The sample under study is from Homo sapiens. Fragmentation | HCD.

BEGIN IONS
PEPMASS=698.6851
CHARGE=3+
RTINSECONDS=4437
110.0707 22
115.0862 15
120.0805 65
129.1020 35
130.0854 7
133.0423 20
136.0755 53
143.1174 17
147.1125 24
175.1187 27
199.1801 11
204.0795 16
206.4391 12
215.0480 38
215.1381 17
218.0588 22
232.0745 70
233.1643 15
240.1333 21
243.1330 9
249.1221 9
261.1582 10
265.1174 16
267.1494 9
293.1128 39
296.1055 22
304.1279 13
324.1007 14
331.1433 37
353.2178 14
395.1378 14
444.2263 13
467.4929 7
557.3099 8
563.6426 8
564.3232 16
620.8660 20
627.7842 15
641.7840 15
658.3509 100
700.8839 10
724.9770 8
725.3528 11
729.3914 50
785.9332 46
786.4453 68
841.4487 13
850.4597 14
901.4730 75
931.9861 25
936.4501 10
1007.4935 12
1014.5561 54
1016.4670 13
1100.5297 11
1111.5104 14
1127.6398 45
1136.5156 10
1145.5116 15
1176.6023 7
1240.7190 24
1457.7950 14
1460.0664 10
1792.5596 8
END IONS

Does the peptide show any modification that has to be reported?
Yes, the peptide carries carbamidomethylation on C2 and carbamidomethylation on C7.

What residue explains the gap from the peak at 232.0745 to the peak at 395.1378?
The step is 163.0633; tyrosine (Y) has residue mass 163.0633 and matches it.

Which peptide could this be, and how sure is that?
AC[+57.0215]YELGC[+57.0215]LLLDKPETVGR (99%)

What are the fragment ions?
- y1, 175.1187
- y6, 658.3509
- y7, 786.4453
- y8, 901.4730
- y9, 1014.5561
- y10, 1127.6398
- y10(2+), 564.3232
- y11, 1240.7190
- y11(2+), 620.8660
- y12(2+), 700.8839
- y13(2+), 729.3914
- y14(2+), 785.9332
- y15(2+), 850.4597
- y16(2+), 931.9861
- b2, 232.0745
- b3, 395.1378
- y15-H2O(2+), 841.4487
- a2, 204.0795
- internal-EL-CO, 215.1381
- internal-GC[+57.0215], 218.0588
- internal-EL, 243.1330
- internal-YE-CO, 265.1174
- internal-YE, 293.1128
- internal-C[+57.0215]Y-CO, 296.1055
- internal-C[+57.0215]Y, 324.1007
- internal-LGC[+57.0215], 331.1433
- internal-LGC[+57.0215]L, 444.2263
- imm(C(cam)), 133.0423
- imm(Y), 136.0755

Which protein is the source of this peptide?
Tetratricopeptide repeat protein 39C (TTC39C, Q8N584), residues 528 to 545.

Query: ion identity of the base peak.
The ion observed at m/z 658.3509 is y6. It represents the last 6 residues (PETVGR), charge 1+.

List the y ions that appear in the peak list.
y1, y6, y7, y8, y9, y10, y11, y12, y13, y14, y15 and y16.

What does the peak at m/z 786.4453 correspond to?
Ion: y7. m/z: 786.4453. Corresponds to the last 7 residues (KPETVGR), charge 1+.